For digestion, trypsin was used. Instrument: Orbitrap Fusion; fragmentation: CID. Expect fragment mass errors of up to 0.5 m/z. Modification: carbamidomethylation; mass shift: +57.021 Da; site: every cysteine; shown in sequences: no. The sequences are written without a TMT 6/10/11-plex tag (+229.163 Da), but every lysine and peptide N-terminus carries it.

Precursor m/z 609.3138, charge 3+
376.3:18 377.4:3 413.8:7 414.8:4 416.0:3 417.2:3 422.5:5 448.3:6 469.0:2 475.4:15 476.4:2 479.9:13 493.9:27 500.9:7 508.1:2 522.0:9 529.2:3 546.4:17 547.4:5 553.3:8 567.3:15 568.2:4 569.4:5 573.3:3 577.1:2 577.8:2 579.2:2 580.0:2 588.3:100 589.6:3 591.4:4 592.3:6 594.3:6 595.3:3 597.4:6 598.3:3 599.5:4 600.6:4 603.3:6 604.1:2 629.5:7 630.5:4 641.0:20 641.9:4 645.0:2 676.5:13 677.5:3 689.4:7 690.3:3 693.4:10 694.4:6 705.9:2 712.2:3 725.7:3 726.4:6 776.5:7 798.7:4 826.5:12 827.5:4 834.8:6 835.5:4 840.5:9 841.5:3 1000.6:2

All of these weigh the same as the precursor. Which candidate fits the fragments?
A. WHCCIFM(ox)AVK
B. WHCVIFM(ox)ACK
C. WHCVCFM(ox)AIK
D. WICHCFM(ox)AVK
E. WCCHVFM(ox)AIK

D fits best. Matched b and y fragment ions: 13 for A, 7 for B, 6 for C, 19 for D and 4 for E.

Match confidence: almost certain
Marked peaks:
376.3: y1
475.4: y2
546.4: y3
693.4: y4
840.5: y5
1000.6: y6
500.9: y6²⁺
569.4: y7²⁺
689.4: b3
826.5: b4
493.9: b5²⁺
567.3: b6²⁺
641.0: b7²⁺
676.5: b8²⁺
377.4: y1 iso1
476.4: y2 iso1
547.4: y3 iso1
690.3: b3 iso1
827.5: b4 iso1
841.5: y5 iso1